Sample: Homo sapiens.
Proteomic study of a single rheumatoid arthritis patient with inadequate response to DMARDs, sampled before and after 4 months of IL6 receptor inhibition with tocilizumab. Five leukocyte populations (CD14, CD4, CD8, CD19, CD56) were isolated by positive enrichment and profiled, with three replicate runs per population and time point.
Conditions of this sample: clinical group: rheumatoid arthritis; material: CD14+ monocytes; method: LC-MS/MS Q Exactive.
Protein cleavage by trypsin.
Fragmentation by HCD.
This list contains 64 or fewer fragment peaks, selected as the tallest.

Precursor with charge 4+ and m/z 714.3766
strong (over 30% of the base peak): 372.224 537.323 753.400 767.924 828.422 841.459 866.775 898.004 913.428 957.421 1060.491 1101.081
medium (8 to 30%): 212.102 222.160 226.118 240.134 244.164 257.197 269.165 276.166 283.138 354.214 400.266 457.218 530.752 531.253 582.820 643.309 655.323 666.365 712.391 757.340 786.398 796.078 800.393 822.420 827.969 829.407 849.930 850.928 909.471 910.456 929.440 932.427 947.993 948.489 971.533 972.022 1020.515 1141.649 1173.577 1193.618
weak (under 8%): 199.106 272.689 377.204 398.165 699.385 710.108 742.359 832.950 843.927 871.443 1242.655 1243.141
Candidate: KKDPNAPKRPPSAFFLFC[+57.0215]SEHRPK
Conf.: 0.99
Lower-ranked matches: none in contention
PTMs: carbamidomethylation on C18
Chemical formula: C130H200N38O33S
Calculated monoisotopic mass: 2853.4861 Da
Precursor error: -3.1 ppm
Bond coverage: 15 of 23
Source protein: High mobility group protein B2 (HMGB2, P26583)
Taxon: Homo sapiens
Precursor neutral mass: 2853.477 Da
Stretches of unproven order: N5-A6, P7-R9, P10-F14, P23-K24
Matched peaks: 244.164 y(2) | 400.266 y(3) | 537.323 y(4) | 269.165 y(4)²⁺ | 666.365 y(5) | 753.400 y(6) | 377.204 y(6)²⁺ | 913.428 y(7) | 457.218 y(7)²⁺ | 1060.491 y(8) | 530.752 y(8)²⁺ | 1173.577 y(9) | 910.456 y(15)²⁺ | 1101.081 y(18)²⁺ | 1193.618 y(20)²⁺ | 796.078 y(20)³⁺ | 828.422 y(21)³⁺ | 866.775 y(22)³⁺ | 909.471 y(23)³⁺ | 257.197 b(2) | 372.224 b(3) | 767.924 b(14)²⁺ | 841.459 b(15)²⁺ | 898.004 b(16)²⁺ | 971.533 b(17)²⁺ | 354.214 b(3)-H2O | 832.950 b(15)-NH3²⁺ | 710.108 parent-NH3⁴⁺ | 212.102 internal PN | 283.138 internal PNA | 398.165 internal DPNA | 531.253 y(8)²⁺ M+1